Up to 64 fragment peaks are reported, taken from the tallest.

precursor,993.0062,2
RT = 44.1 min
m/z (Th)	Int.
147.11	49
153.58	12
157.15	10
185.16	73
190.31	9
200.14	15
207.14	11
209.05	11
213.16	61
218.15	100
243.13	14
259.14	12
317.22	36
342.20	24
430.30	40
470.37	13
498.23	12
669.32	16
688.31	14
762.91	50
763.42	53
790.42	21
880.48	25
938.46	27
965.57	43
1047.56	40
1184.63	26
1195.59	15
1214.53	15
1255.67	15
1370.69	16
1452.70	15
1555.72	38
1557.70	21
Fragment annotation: y1 (147.11) | a2 (185.16) | y2-H2O (200.14) | b2 (213.16) | y2 (218.15) | int(LE) (243.13) | y3 (317.22) | b3 (342.20) | y4 (430.30) | y8 (790.42) | b9 (938.46) | y11 (1047.56) | y12 (1184.63) | b12 (1195.59) | y13 (1255.67) | y14 (1370.69) | b16 (1555.72)
Peptide: VLESSVDAHGTVGSTDIVAK
Assignment confidence: confident
Modifications: none
Molecular formula: C84H141N23O32
Intensity explained: 64%
Bonds covered: 11 of 19
Protein match: Lipoprotein (NITMOv2_1176, A0A0K2GAH5)
Organism: Nitrospira moscoviensis
Measured neutral mass: 1983.998 Da

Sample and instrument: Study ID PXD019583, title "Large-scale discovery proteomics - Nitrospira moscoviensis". The sample under study is from Nitrospira moscoviensis. Recorded for this sample: run type: fraction series; strain: M-1; genome: NZ_CP011801.1; material: cells; medium: NOB mineral salts medium with nitrite; setting: membrane bioreactor, steady state; extract: soluble protein fraction, high pH reversed-phase fractionated; fraction: high pH fraction 3. Protease for the digest: trypsin. Data were collected on Q Exactive.